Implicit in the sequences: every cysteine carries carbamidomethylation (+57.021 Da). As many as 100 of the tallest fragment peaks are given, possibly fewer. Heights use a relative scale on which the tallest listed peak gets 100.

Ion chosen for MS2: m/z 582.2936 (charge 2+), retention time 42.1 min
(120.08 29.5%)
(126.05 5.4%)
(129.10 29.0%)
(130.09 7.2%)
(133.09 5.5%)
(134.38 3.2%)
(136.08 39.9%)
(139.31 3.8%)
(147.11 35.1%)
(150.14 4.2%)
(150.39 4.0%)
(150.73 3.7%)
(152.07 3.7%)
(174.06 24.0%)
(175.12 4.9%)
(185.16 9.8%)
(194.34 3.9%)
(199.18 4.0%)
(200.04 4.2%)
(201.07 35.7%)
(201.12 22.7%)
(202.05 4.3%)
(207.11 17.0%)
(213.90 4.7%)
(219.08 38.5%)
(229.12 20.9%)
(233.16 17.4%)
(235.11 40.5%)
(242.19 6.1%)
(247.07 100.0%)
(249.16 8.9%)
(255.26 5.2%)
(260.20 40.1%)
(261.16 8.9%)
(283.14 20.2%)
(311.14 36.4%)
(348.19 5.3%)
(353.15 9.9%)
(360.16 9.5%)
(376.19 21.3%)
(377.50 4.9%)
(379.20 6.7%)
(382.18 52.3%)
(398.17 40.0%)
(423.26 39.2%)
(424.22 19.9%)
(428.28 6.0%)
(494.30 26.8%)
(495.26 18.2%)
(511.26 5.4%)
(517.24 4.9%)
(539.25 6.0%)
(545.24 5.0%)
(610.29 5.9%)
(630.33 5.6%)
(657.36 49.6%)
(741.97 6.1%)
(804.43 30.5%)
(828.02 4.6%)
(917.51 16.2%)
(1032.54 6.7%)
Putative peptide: MDLFYAYLK
Probability: 0.99
PTMs: none; Monoisotopic mass: 1162.5733 Da; Error: -0.5 ppm; Measured neutral mass: 1162.573 Da; Residues the ladder does not order: none
Annotated peaks:
120.08 F immonium
129.10 y1-H2O
130.09 y1-NH3
136.08 Y immonium
147.11 y1
201.12 internal DL-CO
207.11 internal YA-CO
219.08 a2
229.12 internal DL
233.16 internal LF-CO
235.11 internal YA
242.19 y2-H2O
247.07 b2
260.20 y2
261.16 internal LF
283.14 internal FY-CO
311.14 internal FY
348.19 internal AYL
360.16 b3
376.19 internal DLF
382.18 internal FYA
398.17 internal YAY
423.26 y3
424.22 internal LFY
494.30 y4
495.26 internal LFYA
511.26 internal YAYL
539.25 internal DLFY
545.24 internal FYAY
657.36 y5
804.43 y6
917.51 y7
1032.54 y8

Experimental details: Peptides were generated by digestion with trypsin. For these measurements the instrument was Orbitrap Fusion.